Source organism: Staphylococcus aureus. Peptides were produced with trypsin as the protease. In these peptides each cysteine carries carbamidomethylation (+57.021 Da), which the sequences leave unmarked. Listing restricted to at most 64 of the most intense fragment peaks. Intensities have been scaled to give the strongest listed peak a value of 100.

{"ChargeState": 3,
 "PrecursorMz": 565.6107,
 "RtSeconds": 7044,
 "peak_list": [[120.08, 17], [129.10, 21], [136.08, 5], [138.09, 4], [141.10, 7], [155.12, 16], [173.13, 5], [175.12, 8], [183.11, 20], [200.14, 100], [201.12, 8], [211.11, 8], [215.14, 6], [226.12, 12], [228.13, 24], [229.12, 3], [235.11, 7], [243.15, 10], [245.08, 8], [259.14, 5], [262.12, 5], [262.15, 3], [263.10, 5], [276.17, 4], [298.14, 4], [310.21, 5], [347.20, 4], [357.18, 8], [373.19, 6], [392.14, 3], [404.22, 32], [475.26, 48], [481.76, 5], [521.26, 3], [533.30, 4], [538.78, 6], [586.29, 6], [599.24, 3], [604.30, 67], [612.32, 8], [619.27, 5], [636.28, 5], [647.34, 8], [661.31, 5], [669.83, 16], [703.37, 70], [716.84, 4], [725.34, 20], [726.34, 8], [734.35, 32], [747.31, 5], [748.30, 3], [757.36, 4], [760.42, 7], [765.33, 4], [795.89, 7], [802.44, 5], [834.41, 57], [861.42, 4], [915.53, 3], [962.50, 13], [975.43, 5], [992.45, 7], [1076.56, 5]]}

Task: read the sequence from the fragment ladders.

Charge 3+ and m/z 565.6107 put the neutral mass of the precursor at 1693.810 Da.

y-ion ladder, read starting at the C-terminus, from H2O plus a proton (19.018):
y1 175.12: +156.10 = R
y2 276.17: +101.05 = T
y3 347.20: +71.03 = A
y4 404.22: +57.02 = G
y5 475.26: +71.04 = A
y6 604.30: +129.04 = E
y7 703.37: +99.07 = V
y8 834.41: +131.04 = M
y9 962.50: +128.09 = K
y10 1076.56: +114.06 = N
Mass difference, last y ion to MH+: 618.26 = a stretch of undetermined residues

From the N-terminus, the b series, with one proton (1.007) as its origin:
b2 228.13: +227.12 = a gap, perhaps A + R, or L/I + N, or Q + V
b3 357.18: +129.05 = E
b5 619.27: +262.09 = a gap, perhaps D + F, or M + M
b? 992.45: +373.18 = a stretch of undetermined residues

Result: <227.12>E<262.09>NKMVEAGATR, incomplete where a mass is shown.

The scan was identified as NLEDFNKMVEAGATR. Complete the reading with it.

NL accounts for the 227.12 gap (calc. 227.127).
DF accounts for the 262.09 gap (calc. 262.095).
Calculated mass 1693.809 Da; observed 1693.810 Da.

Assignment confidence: confident
Matched peaks: 120.08 [F immonium]; 175.12 [y1]; 200.14 [a2]; 201.12 [int(VE-28)]; 211.11 [b2-17]; 228.13 [b2]; 229.12 [int(VE)]; 235.11 [int(DF-28)]; 243.15 [int(NK)]; 245.08 [int(ED)]; 259.14 [y2-17]; 262.12 [int(FN)]; 263.10 [int(DF)]; 276.17 [y2]; 347.20 [y3]; 357.18 [b3]; 392.14 [int(EDF)]; 404.22 [y4]; 475.26 [y5]; 481.76 [y9^2]; 521.26 [int(FNKM)]; 538.78 [y10^2]; 586.29 [y6-18]; 604.30 [y6]; 612.32 [y11^2]; 619.27 [b5]; 661.31 [y12-17^2]; 669.83 [y12^2]; 703.37 [y7]; 725.34 [y13-18^2]; 734.35 [y13^2]; 834.41 [y8]; 962.50 [y9]; 975.43 [b8-17]; 992.45 [b8]; 1076.56 [y10]